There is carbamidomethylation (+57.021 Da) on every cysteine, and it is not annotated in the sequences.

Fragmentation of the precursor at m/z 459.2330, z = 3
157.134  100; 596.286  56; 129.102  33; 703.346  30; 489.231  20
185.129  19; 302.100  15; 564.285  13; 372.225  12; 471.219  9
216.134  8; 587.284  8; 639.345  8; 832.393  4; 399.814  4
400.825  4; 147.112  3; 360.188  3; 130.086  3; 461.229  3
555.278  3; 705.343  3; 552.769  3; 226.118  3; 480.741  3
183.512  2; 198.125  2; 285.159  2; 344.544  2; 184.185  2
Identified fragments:
147.112 y1
372.225 y3
703.346 y6
832.393 y7
480.741 y8^2
552.769 y10^2
596.286 y11^2
185.129 b2
129.102 y1-18
130.086 y1-17
639.345 y6-64
564.285 y11-64^2
587.284 y11-18^2
157.134 a2
198.125 int(PQ-28)
216.134 int(SK)
226.118 int(PQ)
360.188 int(SGSK)
What it could be: {"AISGSKEPM[+15.9949]SPQK": 0.99}
Mods: oxidation on M9 | Formula: C57H98N16O21S | Intensity explained: 82% | Cleavages seen: 7 of 12 | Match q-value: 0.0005 | Protein match: Peptidase M13 (BSQ49_11725, A0A3Q8CTP1) | Protein positions: 303-315 | Species: Liquorilactobacillus hordei | Measured neutral mass: 1374.677 Da | Order not shown by the fragments: A1-I2, G4-S5, P8-S10, P11-Q12

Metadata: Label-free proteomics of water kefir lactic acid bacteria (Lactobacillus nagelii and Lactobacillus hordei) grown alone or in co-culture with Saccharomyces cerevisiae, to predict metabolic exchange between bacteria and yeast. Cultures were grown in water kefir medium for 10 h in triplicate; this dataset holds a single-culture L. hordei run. enzyme=trypsin. Measured on Q Exactive HF (HCD).